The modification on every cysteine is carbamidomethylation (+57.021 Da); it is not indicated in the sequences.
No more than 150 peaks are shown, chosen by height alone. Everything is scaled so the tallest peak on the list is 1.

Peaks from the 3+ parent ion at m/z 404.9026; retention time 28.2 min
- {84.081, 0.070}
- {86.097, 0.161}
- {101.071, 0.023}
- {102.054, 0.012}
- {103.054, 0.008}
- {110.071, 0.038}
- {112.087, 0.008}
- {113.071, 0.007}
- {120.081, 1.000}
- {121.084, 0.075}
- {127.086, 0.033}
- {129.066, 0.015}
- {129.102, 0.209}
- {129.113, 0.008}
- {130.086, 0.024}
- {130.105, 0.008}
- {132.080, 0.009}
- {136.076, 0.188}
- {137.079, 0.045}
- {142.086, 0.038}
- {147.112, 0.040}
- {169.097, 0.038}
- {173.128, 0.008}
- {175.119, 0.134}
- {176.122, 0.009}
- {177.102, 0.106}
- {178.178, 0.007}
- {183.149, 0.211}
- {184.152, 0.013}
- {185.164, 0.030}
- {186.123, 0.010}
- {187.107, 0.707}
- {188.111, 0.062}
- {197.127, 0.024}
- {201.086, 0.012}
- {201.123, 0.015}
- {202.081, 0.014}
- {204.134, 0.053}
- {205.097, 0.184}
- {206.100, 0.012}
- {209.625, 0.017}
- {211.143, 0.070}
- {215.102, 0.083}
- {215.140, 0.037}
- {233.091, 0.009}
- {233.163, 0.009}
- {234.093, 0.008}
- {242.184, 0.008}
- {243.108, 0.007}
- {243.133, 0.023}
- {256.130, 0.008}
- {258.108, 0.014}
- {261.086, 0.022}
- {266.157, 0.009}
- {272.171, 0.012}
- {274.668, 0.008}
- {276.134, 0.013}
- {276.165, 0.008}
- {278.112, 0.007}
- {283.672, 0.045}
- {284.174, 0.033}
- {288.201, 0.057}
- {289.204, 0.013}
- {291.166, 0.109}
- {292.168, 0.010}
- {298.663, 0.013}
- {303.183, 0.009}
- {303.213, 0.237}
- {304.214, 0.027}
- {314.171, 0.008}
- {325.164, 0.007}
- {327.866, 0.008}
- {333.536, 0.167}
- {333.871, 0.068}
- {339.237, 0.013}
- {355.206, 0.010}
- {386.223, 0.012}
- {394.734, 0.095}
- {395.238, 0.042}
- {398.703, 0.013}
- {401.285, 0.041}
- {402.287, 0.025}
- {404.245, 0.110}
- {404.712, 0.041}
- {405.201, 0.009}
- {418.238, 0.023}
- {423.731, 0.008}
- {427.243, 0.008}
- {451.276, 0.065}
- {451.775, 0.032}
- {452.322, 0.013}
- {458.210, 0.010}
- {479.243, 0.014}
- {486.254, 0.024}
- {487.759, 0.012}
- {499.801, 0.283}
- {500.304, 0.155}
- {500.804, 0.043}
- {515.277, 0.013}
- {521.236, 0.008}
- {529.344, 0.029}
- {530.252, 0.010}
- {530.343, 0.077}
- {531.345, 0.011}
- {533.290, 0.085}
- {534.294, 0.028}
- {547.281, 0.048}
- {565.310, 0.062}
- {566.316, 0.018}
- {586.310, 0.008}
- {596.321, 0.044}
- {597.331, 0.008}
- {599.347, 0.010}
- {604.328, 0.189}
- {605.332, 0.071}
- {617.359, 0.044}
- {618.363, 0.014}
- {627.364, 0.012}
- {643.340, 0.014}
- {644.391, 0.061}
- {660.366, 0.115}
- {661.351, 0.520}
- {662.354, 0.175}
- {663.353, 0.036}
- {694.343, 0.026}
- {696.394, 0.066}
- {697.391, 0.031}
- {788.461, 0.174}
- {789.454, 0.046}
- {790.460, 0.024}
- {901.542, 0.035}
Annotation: 84.081 [immonium K-17]; 86.097 [immonium L/I]; 102.054 [immonium E]; 112.087 [immonium R-17]; 129.113 [immonium R]; 175.119 [y1]; 176.122 [y1 isotope]; 187.107 [a2]; 188.111 [a2 isotope]; 209.625 [y3^2]; 215.102 [b2]; 303.213 [y2]; 304.214 [y2 isotope]; 333.536 [y8^3]; 333.871 [y8^3 isotope]; 339.237 [PIK internal]; 386.223 [y6-17^2]; 394.734 [y6^2]; 395.238 [y6^2 isotope]; 418.238 [y3]; 451.276 [y7^2]; 451.775 [y7^2 isotope]; 452.322 [PIKL internal]; 486.254 [KLED internal]; 499.801 [y8^2]; 500.304 [y8^2 isotope]; 500.804 [y8^2 2nd isotope]; 530.252 [y4-17]; 547.281 [y4]; 643.340 [y5-17]; 660.366 [y5]; 696.394 [PIKLED internal]; 788.461 [y6]; 901.542 [y7]
Proposed peptide: DVPIKLEDKR
P(correct): 0.99
Modified residues: none
Theoretical neutral mass: 1211.6874 Da
Share of listed intensity explained: 38%
Cleavages seen: 8 of 9
Neutral mass: 1211.686 Da
Order taken from the database: D1-V2
Apparently also in the isolation window: FGAELSGK/2 at m/z 404.71, with 147.112 [y1]; 204.134 [y2]; 205.097 [b2]; 276.134 [b3]; 291.166 [y3]; 533.290 [y5]; 604.328 [y6]; 661.351 [y7]

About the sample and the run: Material from Nasonia vitripennis was analysed. For digestion, trypsin was used. Spectrometer: Q Exactive HF.